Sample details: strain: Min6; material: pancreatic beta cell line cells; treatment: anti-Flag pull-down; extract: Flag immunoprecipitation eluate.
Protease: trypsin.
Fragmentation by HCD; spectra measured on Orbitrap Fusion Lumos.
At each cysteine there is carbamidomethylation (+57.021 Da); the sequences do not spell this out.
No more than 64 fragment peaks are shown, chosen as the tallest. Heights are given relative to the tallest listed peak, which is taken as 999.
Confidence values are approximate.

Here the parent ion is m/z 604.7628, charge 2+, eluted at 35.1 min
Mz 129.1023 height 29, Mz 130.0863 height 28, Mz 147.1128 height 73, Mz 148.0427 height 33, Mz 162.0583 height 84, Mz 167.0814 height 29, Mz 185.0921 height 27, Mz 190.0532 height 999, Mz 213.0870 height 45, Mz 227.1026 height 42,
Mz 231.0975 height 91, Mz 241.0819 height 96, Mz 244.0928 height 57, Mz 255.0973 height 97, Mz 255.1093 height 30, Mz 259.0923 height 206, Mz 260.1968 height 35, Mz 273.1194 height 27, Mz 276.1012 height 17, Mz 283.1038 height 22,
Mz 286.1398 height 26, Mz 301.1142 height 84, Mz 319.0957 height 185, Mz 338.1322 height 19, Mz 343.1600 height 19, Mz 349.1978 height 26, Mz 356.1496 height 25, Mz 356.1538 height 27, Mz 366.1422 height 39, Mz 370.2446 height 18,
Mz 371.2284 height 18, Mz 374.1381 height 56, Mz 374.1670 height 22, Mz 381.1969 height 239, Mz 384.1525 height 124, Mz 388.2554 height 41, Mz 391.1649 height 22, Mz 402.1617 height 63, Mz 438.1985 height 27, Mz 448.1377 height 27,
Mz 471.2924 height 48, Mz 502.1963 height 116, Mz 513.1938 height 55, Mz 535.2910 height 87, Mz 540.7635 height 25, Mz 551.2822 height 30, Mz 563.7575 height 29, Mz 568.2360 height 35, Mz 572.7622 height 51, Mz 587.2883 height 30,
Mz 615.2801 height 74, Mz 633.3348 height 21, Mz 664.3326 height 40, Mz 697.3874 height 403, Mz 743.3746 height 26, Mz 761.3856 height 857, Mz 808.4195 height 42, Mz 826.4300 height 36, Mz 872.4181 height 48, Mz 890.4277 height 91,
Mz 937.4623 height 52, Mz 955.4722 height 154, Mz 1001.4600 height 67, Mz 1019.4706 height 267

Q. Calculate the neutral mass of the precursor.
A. Computed: 1207.511 Da. Method: (m/z − 1.00728) × 2.

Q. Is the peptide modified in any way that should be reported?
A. Yes; acetylation on the N-terminus, oxidation on M1 and oxidation on M6.

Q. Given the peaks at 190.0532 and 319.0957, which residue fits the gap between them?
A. The spacing comes out at 129.0425. That corresponds to glutamate (E), residue mass 129.0426.

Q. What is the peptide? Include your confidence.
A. (+42.01)-M(+15.99)EEPEM(+15.99)QLK
How sure: high, 99%

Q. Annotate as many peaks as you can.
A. 147.1128 = y_1; 260.1968 = y_2; 388.2554 = y_3; 535.2910 = y_4; 664.3326 = y_5; 761.3856 = y_6; 381.1969 = y_6²⁺; 890.4277 = y_7; 1019.4706 = y_8; 190.0532 = b_1; 319.0957 = b_2; 448.1377 = b_3; 129.1023 = y_1-H2O; 130.0863 = y_1-NH3; 370.2446 = y_3-H2O; 371.2284 = y_3-NH3; 471.2924 = y_4-CH4SO; 697.3874 = y_6-CH4SO; 743.3746 = y_6-H2O; 349.1978 = y_6-CH4SO²⁺; 826.4300 = y_7-CH4SO; 872.4181 = y_7-H2O; 955.4722 = y_8-CH4SO; 1001.4600 = y_8-H2O; 255.0973 = b_2-CH4SO; 162.0583 = a_1; 572.7622 = parent-CH4SO²⁺; 227.1026 = int. EP; 231.0975 = int. EE-CO; 241.0819 = int. EE-H2O; 259.0923 = int. EE; 276.1012 = int. M(+15.99)Q; 374.1381 = int. PEM(+15.99); 502.1963 = int. PEM(+15.99)Q; 615.2801 = int. PEM(+15.99)QL

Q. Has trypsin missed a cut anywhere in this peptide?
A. None present.

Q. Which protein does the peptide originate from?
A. BLOC-1-related complex subunit 8 (Borcs8, Q9D6Y4), residues 1 to 9.

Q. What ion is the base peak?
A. The ion observed at m/z 190.0532 is b_1. It represents the first residue (M), charge 1+.